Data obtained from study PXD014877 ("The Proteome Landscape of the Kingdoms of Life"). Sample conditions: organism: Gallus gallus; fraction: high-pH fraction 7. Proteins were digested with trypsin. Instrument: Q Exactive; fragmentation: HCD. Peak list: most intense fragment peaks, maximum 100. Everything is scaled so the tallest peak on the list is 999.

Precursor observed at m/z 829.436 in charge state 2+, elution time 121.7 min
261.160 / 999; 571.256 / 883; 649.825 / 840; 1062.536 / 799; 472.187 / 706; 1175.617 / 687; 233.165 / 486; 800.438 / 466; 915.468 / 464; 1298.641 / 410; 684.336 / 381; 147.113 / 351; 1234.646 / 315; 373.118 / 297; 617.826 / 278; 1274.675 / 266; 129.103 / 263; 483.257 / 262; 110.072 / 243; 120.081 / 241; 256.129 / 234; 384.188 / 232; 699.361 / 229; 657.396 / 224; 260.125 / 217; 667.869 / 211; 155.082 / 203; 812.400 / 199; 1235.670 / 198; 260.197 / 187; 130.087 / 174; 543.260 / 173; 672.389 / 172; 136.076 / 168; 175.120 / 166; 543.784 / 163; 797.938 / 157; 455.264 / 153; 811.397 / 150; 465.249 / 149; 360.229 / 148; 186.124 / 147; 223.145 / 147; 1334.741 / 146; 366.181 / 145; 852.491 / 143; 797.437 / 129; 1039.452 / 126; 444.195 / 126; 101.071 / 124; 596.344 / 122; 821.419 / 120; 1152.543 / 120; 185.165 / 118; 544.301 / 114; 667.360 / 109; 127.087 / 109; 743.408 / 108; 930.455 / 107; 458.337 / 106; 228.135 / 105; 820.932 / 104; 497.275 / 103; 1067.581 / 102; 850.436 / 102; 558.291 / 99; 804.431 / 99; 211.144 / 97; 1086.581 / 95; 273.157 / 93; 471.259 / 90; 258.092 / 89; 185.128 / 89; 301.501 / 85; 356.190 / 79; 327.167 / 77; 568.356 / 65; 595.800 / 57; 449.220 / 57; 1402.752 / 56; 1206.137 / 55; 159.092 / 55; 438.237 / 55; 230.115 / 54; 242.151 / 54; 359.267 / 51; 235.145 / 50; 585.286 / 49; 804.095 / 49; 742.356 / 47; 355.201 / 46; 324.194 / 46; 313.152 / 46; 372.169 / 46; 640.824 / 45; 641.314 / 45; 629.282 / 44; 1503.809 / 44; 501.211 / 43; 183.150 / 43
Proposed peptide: GPTGAVLFDGAGQAQLR
Assignment confidence: 99%
Theoretical neutral mass: 1656.8584 Da
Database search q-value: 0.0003
Neutral mass: 1656.857 Da
Order not fixed by the main ion series: G1-P2, G12-L16
Peaks accounted for: 101.071 (imm. Q); 120.081 (imm. F); 127.087 (a2); 155.082 (b2); 175.120 (y1); 228.135 (a3); 230.115 (int. TGA); 256.129 (b3); 313.152 (b4); 327.167 (int. PTGA); 360.229 (int. VLF); 366.181 (b5-H2O); 384.188 (b5); 455.264 (a6); 465.249 (b6-H2O); 483.257 (b6); 596.344 (b7); 672.389 (y6); 743.408 (b8); 800.438 (y8); 820.932 (parent-NH3²⁺); 915.468 (b10); 1062.536 (y10); 1175.617 (y11); 1274.675 (y12); 1402.752 (y14); 1503.809 (y15)